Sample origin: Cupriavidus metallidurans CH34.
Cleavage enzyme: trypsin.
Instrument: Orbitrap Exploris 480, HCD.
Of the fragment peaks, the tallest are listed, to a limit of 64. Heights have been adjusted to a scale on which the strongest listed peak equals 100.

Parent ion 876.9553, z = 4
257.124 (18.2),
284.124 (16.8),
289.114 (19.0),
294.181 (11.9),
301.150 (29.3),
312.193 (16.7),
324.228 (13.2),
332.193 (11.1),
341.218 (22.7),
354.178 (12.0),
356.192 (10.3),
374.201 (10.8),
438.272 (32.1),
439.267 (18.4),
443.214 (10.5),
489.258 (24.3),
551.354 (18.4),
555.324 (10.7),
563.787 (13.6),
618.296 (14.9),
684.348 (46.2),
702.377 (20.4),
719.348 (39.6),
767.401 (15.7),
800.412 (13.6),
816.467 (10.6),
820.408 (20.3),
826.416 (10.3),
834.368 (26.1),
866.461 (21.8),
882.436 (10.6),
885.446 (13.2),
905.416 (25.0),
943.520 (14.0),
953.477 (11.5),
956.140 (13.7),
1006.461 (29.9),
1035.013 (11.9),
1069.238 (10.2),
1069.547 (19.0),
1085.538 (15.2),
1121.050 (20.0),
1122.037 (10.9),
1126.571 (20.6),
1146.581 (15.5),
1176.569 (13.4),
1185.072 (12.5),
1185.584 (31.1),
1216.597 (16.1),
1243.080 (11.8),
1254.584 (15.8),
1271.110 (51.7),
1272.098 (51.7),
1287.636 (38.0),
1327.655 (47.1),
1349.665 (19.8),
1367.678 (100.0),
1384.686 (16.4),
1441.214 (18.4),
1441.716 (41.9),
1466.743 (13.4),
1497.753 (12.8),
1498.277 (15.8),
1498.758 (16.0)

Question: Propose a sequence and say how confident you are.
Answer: AQTPIINIIGDQATYHRPLDAPLTADTEGWAR, 0.99

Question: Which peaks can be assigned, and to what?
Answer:
ion	m/z
b3-NH3+	284.12
TPI-H2O internal	294.18
b3+	301.15
TPI internal	312.19
PII internal	324.23
IIN internal	341.22
PIIN internal	438.27
y4+	489.26
PIINI internal	551.35
y5+	618.30
y6+	719.35
y7+	834.37
y24+++	885.45
y8+	905.42
y17++	953.48
y9+	1006.46
y18++	1035.01
y19++	1085.54
y20++	1121.05
y21-NH3++	1176.57
y11+	1216.60
y23++	1271.11
y12+	1287.64
y24++	1327.66
y26++	1441.21
y26++ 13C	1441.72
y27++	1497.75

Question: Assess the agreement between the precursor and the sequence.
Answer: The deviation from the calculated m/z of 876.9522 is +3.5 ppm.